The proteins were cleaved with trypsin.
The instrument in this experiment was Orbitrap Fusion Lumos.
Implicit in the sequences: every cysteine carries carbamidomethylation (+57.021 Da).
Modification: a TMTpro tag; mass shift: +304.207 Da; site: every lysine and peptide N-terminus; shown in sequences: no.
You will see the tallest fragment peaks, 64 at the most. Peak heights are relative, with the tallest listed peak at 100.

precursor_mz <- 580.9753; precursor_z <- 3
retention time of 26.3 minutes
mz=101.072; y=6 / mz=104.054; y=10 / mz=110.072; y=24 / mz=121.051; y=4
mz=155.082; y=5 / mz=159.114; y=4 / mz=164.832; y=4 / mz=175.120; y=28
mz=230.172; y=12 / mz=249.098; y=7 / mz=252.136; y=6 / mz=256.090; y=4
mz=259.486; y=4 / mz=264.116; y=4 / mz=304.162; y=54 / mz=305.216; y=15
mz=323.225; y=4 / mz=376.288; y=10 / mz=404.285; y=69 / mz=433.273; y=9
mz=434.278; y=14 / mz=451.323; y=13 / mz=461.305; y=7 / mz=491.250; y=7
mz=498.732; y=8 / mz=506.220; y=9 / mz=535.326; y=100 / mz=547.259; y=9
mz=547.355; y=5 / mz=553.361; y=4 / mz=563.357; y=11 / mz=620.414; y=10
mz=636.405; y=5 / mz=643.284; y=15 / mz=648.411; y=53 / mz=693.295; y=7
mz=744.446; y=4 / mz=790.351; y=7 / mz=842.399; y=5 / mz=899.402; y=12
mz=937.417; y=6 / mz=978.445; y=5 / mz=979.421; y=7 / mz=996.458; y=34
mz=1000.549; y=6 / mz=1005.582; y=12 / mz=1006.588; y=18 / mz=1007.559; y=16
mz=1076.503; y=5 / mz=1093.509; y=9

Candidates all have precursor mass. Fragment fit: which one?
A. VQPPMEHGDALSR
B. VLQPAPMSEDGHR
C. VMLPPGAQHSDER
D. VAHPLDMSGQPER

C; VMLPPGAQHSDER.

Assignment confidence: 0.99
Peak annotations: {"535.33": "b2", "404.29": "b1", "304.16": "y2", "648.41": "b3", "996.46": "y9", "175.12": "y1", "110.07": "Imm-H", "643.28": "y5", "305.22": "whole tag", "899.40": "y8", "376.29": "a1", "620.41": "a3", "104.05": "Imm-M", "547.26": "y10++", "506.22": "y4", "1093.51": "y10", "498.73": "y9++", "979.42": "y9-NH3", "101.07": "Imm-Q", "252.14": "PPG internal", "155.08": "PG internal", "978.45": "y9-H2O"}